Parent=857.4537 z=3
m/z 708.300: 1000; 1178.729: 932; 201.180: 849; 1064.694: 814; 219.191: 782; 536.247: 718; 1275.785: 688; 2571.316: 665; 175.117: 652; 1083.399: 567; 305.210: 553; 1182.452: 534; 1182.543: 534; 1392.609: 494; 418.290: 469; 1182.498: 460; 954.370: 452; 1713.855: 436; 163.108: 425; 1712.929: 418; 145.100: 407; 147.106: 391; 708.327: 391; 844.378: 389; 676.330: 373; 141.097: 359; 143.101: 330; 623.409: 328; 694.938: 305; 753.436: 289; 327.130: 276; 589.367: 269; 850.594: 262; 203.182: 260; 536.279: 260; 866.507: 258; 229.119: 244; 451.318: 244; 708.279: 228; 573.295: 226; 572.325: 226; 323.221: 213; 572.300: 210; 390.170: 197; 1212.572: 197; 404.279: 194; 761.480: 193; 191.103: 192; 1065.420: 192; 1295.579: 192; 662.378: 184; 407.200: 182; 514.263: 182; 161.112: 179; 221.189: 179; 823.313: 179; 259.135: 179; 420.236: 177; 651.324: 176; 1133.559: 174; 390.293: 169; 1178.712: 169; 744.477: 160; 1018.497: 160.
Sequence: (itraq8)-IK(itraq8)VDNPIVEMDGDEMTR
Confidence: 0.99
Mods: an iTRAQ 8-plex tag on the N-terminus and an iTRAQ 8-plex tag on K2; Molecular formula: C95[13C]14H184N28[15N]2O36S2; Calculated mass: 2569.3341 Da; Matched intensity: 41%; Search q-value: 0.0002; Residues whose order the peaks leave open: V3-D4, G12-D13, M15-T16
Fragment ions: y1 (175.117), y3 (407.200), y4 (536.247), y6 (708.300), y7 (823.313), y8 (954.370), y9 (1083.399), y10 (1182.498), y11 (1295.579), y12 (1392.609), b1 (418.290), b2 (850.594), b4 (1064.694), b5 (1178.729), b6 (1275.785), b7++ (694.938), b8++ (744.477), internal DNP (327.130), tag ion (305.210)

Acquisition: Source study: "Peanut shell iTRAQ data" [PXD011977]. The sample is from Arachis hypogaea. Recorded for this sample: run type: fraction series; material: shell; extract: high-pH reversed-phase peptide fraction; itraq channels: mixed treatment conditions. Digestion enzyme: trypsin. Instrument = TripleTOF 5600.